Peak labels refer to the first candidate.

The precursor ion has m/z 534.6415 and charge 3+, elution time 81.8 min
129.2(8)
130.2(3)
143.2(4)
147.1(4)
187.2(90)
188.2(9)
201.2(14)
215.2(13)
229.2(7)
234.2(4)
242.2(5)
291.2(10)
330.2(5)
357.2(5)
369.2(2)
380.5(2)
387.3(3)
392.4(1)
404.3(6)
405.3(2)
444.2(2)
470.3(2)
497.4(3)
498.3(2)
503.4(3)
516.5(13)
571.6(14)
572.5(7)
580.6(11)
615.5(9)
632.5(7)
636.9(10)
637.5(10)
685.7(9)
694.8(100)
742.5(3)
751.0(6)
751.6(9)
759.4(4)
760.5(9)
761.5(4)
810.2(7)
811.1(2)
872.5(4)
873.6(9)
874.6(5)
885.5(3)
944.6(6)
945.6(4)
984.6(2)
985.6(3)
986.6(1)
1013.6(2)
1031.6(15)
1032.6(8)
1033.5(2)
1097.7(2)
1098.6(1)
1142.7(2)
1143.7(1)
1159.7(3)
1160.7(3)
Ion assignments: 147.1 -> y1, 234.2 -> y2, 291.2 -> y3, 404.3 -> y4, 503.4 -> y5, 632.5 -> y6, 760.5 -> y7, 873.6 -> y8, 944.6 -> y9, 1031.6 -> y10, 516.5 -> y10^2+, 1159.7 -> y11, 580.6 -> y11^2+, 636.9 -> y12^2+, 694.8 -> y13^2+, 751.0 -> y14^2+, 215.2 -> b2, 330.2 -> b3, 129.2 -> y1-H2O, 187.2 -> a2, 685.7 -> y13-H2O^2+ or y13-NH3^2+, 405.3 -> y4 isotope, 761.5 -> y7 isotope, 874.6 -> y8 isotope, 945.6 -> y9 isotope, 1032.6 -> y10 isotope, 1160.7 -> y11 isotope
Match: TLDLQSALKEVIGSK
Match confidence: 99%
Chemical formula: C70H124N18O24
Precursor mass error: -0.6 ppm
Matched intensity: 71%
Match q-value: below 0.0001
Order not shown by the fragments: none

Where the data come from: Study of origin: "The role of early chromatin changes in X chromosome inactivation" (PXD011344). The sample under study is from Mus musculus. Recorded for this sample: strain: TX1072 female embryonic stem cell line or derived clone; material: embryonic stem cell nuclear extract; extract: anti-FLAG immunoprecipitation, on-bead digest. Digestion enzyme: trypsin. Note that the data were acquired on Orbitrap Fusion with HCD fragmentation. Fragments were measured at unit resolution, so match them within 0.5 m/z.